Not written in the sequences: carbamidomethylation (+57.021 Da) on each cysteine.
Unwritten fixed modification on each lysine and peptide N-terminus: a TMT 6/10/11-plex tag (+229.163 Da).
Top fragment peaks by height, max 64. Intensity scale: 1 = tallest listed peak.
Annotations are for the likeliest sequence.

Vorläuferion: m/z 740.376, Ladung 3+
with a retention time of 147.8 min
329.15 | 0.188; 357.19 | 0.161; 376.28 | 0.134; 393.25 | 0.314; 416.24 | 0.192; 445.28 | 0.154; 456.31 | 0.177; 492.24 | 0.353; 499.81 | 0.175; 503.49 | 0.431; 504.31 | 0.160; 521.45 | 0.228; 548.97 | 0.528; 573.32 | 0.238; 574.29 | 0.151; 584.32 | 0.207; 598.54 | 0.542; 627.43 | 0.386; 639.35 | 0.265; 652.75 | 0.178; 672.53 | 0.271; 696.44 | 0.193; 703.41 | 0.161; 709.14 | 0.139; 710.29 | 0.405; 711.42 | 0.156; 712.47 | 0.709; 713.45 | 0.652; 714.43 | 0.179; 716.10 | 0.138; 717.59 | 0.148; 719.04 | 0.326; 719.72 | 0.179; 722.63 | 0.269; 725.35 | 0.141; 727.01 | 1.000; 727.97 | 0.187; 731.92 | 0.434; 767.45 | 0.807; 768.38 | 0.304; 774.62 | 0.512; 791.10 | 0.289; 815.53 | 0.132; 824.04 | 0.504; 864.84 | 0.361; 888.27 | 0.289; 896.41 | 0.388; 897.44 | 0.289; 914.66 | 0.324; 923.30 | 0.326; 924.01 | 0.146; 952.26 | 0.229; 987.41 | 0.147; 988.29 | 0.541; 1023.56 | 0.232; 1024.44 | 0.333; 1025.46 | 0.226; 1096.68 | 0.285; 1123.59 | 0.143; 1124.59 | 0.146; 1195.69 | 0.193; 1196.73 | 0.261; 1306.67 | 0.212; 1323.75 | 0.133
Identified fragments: 329.15 b1 | 393.25 y3 | 416.24 b2 | 492.24 y4 | 598.54 b9 2+ | 627.43 b4 | 639.35 y5 | 710.29 y6 | 711.42 y6 isotope | 727.01 b11 2+ | 767.45 y7 | 768.38 y7 isotope | 791.10 b13 2+ | 864.84 b14 2+ | 896.41 y8 | 987.41 b16 2+ | 1024.44 y9 | 1025.46 y9 isotope | 1096.68 b8 | 1123.59 y10 | 1195.69 b9 | 1323.75 b10
ID: VSPNLPCVVQEGAM[+15.9949]VM[+15.9949]AR
Match confidence: 0.99
Modified residues: oxidation on M14 and oxidation on M16; Elemental formula: C90[13C]4H160N25[15N]O29S3; Calculated mass: 2218.1111 Da; Explained intensity: 40%; Bond coverage: 12 of 17; Protein match: Pyrroline-5-carboxylate reductase 3 (Pycr3, Q9DCC4); Residues: 123-140; Observed mass: 2218.106 Da; Residues whose order the peaks leave open: P3-N4, L5-V8, A17-R18

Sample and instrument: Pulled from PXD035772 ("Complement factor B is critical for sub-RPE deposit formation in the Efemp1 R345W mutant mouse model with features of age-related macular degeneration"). Derived from Mus musculus. Protease used: trypsin. Note that the data were acquired on Orbitrap Fusion Lumos with CID fragmentation. Fragments were measured at unit resolution, so match them within 0.5 m/z.